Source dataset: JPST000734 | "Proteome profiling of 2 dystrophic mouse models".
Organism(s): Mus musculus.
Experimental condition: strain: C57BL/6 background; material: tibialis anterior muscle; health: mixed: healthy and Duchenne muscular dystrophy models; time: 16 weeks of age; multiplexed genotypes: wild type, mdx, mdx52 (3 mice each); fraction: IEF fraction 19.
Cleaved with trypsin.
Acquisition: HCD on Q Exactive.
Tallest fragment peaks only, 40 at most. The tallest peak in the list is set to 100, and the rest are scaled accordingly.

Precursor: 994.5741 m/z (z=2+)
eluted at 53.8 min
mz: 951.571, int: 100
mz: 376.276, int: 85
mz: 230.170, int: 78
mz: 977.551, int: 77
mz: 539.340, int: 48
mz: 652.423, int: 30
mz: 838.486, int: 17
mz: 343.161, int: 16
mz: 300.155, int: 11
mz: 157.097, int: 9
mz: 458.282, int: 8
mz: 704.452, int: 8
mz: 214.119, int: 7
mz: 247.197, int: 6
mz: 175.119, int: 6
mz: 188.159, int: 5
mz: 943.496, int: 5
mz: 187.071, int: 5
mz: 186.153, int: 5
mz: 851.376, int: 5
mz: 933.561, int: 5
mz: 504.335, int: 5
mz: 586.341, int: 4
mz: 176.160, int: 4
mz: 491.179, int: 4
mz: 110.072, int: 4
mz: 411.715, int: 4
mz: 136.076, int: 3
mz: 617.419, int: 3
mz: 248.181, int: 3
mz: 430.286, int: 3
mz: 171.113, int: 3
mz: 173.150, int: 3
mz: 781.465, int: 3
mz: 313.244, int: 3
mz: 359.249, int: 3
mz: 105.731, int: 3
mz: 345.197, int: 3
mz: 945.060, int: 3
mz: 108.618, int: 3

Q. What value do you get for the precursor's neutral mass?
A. 1987.134 Da, i.e. (m/z − 1.00728) × 2.

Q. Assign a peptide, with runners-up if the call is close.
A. [TMT6plex]-K[Succinyl]QLEDELVSLQK[TMT6plex] (0.90)

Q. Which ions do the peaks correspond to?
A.
intact tag 230.170
y1-NH3+ 359.249
y1+ 376.276
a1+ 430.286
b1+ 458.282
y2+ 504.335
b2+ 586.341
y3+ 617.419
y4+ 704.452
b5+ 943.496